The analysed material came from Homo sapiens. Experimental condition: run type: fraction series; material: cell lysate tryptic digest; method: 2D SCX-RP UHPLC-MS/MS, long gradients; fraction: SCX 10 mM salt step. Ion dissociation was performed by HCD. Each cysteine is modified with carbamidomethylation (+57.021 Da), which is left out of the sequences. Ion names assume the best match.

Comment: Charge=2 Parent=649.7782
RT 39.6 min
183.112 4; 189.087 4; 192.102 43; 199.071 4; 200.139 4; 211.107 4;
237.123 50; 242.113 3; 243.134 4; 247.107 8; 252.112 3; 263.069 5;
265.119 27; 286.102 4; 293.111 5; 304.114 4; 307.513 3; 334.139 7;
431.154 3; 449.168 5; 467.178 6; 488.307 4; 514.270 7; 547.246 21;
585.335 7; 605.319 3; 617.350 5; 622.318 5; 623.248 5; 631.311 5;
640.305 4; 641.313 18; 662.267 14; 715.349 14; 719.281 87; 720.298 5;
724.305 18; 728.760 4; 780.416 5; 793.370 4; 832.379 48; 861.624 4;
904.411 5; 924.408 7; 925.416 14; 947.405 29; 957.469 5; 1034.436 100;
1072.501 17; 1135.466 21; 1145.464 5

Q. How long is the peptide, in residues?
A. Peptide length = 11 residues.

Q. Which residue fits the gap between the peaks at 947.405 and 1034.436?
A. The residue matching the gap of 87.031 is serine (S), residue mass 87.032.

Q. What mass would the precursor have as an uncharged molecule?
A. Taking the proton mass 1.00728 off the m/z and then multiplying by 2 gives 1297.542 Da.

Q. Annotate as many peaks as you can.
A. 547.246 (y_4+) | 662.267 (y_5+ +D) | 832.379 (y_7+ +LG) | 947.405 (y_8+ +D) | 1034.436 (y_9+ +S) | 265.119 (b_2+ +YT) | 467.178 (b_4+ +SD) | 247.107 (b_2-H2O+) | 334.139 (b_3-H2O+) | 449.168 (b_4-H2O+) | 237.123 (a_2+) | 189.087 (int. TS) | 286.102 (int. TSD-H2O) | 304.114 (int. TSD)

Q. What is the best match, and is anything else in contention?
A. YTSDLGDENER
Reliability: 99%